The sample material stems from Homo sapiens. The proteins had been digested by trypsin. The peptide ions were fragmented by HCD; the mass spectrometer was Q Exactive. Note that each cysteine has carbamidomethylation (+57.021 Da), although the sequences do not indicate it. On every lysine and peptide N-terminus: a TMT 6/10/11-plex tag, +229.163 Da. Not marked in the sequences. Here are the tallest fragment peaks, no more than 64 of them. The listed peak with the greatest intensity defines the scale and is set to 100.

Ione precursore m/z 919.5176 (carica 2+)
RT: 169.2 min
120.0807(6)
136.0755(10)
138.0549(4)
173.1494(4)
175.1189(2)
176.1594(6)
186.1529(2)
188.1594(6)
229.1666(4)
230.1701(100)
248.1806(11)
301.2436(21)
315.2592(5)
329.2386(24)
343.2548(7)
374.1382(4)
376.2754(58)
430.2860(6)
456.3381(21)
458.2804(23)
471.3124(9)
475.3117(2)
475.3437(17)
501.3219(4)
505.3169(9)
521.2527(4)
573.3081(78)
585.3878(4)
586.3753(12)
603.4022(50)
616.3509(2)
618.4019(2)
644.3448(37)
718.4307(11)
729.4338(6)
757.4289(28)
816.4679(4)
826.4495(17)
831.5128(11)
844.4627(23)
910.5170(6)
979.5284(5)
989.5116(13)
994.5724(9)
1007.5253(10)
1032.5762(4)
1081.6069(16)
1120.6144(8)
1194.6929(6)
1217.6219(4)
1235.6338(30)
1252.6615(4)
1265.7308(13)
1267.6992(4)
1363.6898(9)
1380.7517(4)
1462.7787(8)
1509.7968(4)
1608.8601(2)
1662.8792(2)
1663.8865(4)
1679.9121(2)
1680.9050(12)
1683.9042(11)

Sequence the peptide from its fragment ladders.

The precursor ion at m/z 919.5176 carries charge 2+, so its neutral mass is 1837.021 Da.

From the C-terminus, the y series, with water plus one proton (19.018) as its origin:
y1 376.2754: +357.2576 = K(+229.16)
y2 475.3437: +99.0683 = V
y3 603.4022: +128.0585 = Q
y4 718.4307: +115.0285 = D
y5 831.5128: +113.0821 = L/I
y6 994.5724: +163.0596 = Y
y7 1081.6069: +87.0345 = S
y8 1194.6929: +113.0860 = L/I
y9 1265.7308: +71.0379 = A
y10 1380.7517: +115.0209 = D
y11 1509.7968: +129.0451 = E
From the end of the y ladder to the whole peptide (MH+): 328.23 = V with the terminal +229.16

b-ion ladder, read starting at the N-terminus, from a single proton (1.007):
b1 329.2386: +328.2313 = V with the terminal +229.16
b2 458.2804: +129.0418 = E
b3 573.3081: +115.0277 = D
b4 644.3448: +71.0367 = A
b5 757.4289: +113.0841 = L/I
b6 844.4627: +87.0338 = S
b7 1007.5253: +163.0626 = Y
b8 1120.6144: +113.0891 = L/I
b9 1235.6338: +115.0194 = D
b10 1363.6898: +128.0560 = Q
Between the last b ion and the whole peptide (MH+ - H2O): 456.33 = possibly K(+229.16) + V (order not shown)

Peptide matched to the spectrum: VEDALSYLDQVK, computed mass 1837.024 Da. The masses do not tell L from I, so that choice is not read from the ladders.

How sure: near certain, 99%
Explained peaks:
ion	m/z
y1	376.28
y2	475.34
y3	603.40
y4	718.43
y5	831.51
y6	994.57
y7	1081.61
y8	1194.69
y9	1265.73
y10	1380.75
y11	1509.80
b1	329.24
b2	458.28
b3	573.31
b4	644.34
b5	757.43
b6	844.46
b7	1007.53
b8	1120.61
b9	1235.63
b10	1363.69
y3-H2O	585.39
y3-NH3	586.38
b6-H2O	826.45
b7-H2O	989.51
b9-H2O	1217.62
a1	301.24
a2	430.29
a4	616.35
a5	729.43
a6	816.47
a7	979.53
parent-H2O 2+	910.52
immonium Y	136.08
cleaved tag	230.17